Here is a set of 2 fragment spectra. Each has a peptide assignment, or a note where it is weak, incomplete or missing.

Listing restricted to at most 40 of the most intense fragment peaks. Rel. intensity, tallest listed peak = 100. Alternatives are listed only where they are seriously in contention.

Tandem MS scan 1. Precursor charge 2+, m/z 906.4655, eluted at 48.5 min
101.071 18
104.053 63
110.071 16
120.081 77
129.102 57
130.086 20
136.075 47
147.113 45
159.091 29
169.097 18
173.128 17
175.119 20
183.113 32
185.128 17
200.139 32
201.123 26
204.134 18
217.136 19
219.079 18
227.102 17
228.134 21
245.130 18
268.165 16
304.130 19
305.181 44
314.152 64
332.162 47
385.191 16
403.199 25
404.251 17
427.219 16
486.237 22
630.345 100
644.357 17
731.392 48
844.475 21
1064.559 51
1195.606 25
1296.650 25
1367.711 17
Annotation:
mz,ion
147.113,y1 +K
204.134,y2 +G
305.181,y3 +T
404.251,y4 +V
630.345,y6 +PE
731.392,y7 +T
844.475,y8 +I
1064.559,y10 +GY
1195.606,y11 +M
1296.650,y12 +T
201.123,b2 +IS
332.162,b3 +M
129.102,y1-H2O
130.086,y1-NH3
183.113,b2-H2O
314.152,b3-H2O
173.128,a2
185.128,LA internal
217.136,ML-CO internal
219.079,SM internal
227.102,PE internal
245.130,ML internal
304.130,ATM internal
403.199,SMLA internal
427.219,TPEV internal
104.053,immonium M
136.075,immonium Y
Candidates: {"ISMLATMGYITPEVTGK": "75%"}

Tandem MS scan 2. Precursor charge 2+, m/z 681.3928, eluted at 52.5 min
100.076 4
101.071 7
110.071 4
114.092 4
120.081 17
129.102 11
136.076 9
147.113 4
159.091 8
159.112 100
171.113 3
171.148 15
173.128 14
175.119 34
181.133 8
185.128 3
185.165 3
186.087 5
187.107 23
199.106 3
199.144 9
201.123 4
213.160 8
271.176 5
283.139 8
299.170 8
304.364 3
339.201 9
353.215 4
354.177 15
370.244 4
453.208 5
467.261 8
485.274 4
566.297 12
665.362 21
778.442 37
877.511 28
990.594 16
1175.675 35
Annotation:
mz,ion
175.119,y1 +R
453.208,y3 +YD
566.297,y4 +L
665.362,y5 +V
778.442,y6 +L
877.511,y7 +V
990.594,y8 +L
1175.675,y11 +GGA
187.107,b2 +SV
485.274,b6
283.139,b4-H2O
354.177,b5-H2O
467.261,b6-H2O
159.112,a2
185.128,AL internal
185.165,LV-CO internal
186.087,GGA internal
213.160,LV internal
299.170,GGAL internal
136.076,immonium Y
Candidates: {"SVGGALVLVLYDR": "75%"}

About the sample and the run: Biological source: Prorocentrum donghaiense. Conditions of this sample: material: cells (field phytoplankton); setting: coastal sea, dinoflagellate bloom area; extract: tryptic peptides, high-pH reversed-phase fraction. Protease for the digest: trypsin. For these measurements the instrument was Q Exactive HF and fragmentation was done by HCD.